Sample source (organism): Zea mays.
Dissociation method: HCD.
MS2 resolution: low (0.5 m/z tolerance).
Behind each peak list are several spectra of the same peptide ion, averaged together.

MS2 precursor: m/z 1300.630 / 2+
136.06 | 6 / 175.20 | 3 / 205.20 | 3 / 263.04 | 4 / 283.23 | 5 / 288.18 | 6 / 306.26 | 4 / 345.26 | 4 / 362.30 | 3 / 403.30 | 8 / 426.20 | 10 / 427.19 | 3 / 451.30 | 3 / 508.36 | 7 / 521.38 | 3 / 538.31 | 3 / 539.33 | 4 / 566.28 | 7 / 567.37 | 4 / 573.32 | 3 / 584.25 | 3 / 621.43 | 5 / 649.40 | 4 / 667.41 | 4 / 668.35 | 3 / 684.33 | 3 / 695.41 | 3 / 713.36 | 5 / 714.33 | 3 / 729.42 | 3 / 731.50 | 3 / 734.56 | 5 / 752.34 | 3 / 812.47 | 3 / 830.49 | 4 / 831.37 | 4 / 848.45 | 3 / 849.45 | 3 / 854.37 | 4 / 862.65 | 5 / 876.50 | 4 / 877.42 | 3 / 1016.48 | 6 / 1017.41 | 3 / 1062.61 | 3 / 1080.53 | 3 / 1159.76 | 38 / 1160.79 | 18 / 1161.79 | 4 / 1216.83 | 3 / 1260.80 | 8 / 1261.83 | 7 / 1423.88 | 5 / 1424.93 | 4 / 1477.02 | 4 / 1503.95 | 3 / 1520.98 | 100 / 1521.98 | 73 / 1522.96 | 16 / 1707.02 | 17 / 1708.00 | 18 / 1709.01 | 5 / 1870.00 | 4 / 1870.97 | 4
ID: FYDM[+15.9949]GTYWPYTPSIQLLYGLR (0.99)
PTMs: oxidation on M4
Chemical formula: C125H174N26O33S
Calculated monoisotopic mass: 2599.2457 Da
Bonds covered: 15 of 20
Peak annotations:
ion	m/z
y1	175.20
y2	288.18
y3	345.26
y4	508.36
y5	621.43
y6	734.56
y7	862.65
y10	1159.76
y11	1260.80
y12	1423.88
y13	1520.98
y14	1707.02
y15	1870.00
b3	426.20
b4	573.32
b8	1080.53
y13-NH3	1503.95
b6-H2O	713.36
b7-H2O	876.50
a2	283.23
imm. Y	136.06
b3 iso1	427.19
y10 iso1	1160.79
y11 iso1	1261.83
y12 iso1	1424.93
y13 iso1	1521.98
y14 iso1	1708.00
y15 iso1	1870.97